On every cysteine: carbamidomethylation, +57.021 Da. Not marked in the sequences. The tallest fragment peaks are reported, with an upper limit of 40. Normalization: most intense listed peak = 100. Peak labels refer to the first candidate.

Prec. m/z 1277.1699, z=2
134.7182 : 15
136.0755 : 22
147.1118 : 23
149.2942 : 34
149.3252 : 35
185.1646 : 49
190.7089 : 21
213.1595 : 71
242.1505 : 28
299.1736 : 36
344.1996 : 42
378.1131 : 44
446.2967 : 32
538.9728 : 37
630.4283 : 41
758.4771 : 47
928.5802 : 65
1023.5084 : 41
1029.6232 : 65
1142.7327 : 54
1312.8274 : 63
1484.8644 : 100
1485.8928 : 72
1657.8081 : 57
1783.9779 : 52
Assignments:
ion	m/z
imm. Y	136.0755
y1	147.1118
a2	185.1646
b2	213.1595
internal-IQ	242.1505
internal-GIQ	299.1736
b3	344.1996
internal-MMD	378.1131
y4	446.2967
y7	758.4771
y9	928.5802
y10	1029.6232
y13	1312.8274
y15	1484.8644
y18-NH3	1783.9779
Call: IVMMDYNTTGDGLLTGIQLASVIK (0.90)
Formula: C112H189N27O36S2 | Mass error: +0.9 ppm | Intensity explained: 64% | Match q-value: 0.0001 | Source protein: Phosphoglucosamine mutase (glmM, P65704) | Stretches of unproven order: I1-V2, M4-T9, G10-D11, G12-L14, G16-I17, Q18-A20, S21-I23

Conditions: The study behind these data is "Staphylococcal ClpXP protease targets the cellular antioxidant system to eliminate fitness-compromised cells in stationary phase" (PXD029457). Organism of origin: Staphylococcus aureus. Proteins were subjected to digestion with trypsin. The mass spectrometer used for acquisition was Orbitrap Fusion Lumos.